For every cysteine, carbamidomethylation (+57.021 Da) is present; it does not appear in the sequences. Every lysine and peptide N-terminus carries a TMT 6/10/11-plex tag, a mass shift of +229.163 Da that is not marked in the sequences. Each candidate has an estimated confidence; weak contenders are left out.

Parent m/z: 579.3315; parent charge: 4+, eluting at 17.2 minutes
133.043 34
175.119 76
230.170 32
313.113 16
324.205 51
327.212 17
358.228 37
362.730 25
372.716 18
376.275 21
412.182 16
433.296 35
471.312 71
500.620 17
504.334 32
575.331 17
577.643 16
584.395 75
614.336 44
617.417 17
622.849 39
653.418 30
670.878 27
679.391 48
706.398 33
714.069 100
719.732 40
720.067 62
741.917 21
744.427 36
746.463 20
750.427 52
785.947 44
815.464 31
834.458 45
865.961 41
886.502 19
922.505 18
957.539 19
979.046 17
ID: QLLCAAAIGTRPADKDR
Confidence: 99%
Molecular formula: C93[13C]8H174N28[15N]2O29S
Calculated mass: 2313.2993 Da
Mass error: -1.0 ppm
Bond coverage: 10 of 16
Protein match: Inosine-5'-monophosphate dehydrogenase (CTHT_0060430, G0SF13)
Taxon: Chaetomium thermophilum
Matched peaks: {"Imm-C(cam)": 133.043, "y1+": 175.119, "whole tag": 230.170, "y3++": 324.205, "b1+": 358.228, "y4-H2O++": 372.716, "b2+": 471.312, "y12+++": 500.620, "y14+++": 577.643, "b3+": 584.395, "y9-NH3++": 614.336, "y9++": 622.849, "y10-NH3++": 670.878, "y10++": 679.391, "y11-NH3++": 706.398, "b16+++": 714.069, "y12-NH3++": 741.917, "b4+": 744.427, "y12++": 750.427, "y13++": 785.947, "b5+": 815.464, "b14++": 834.458, "y14++": 865.961, "b6+": 886.502, "y15++": 922.505, "b7+": 957.539, "y16++": 979.046}

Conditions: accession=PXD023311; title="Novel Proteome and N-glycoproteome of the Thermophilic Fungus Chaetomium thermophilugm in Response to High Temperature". This sample is of Thermochaetoides thermophila origin. Sample conditions: strain: CGMCC 3.17990; material: mycelium; medium: CCM medium; time: 3 days growth; temperature: 30, 50 and 55 °C mixed in one TMT set; fraction: 8. The digestion used trypsin. Spectra from Q Exactive Plus, fragmentation method HCD.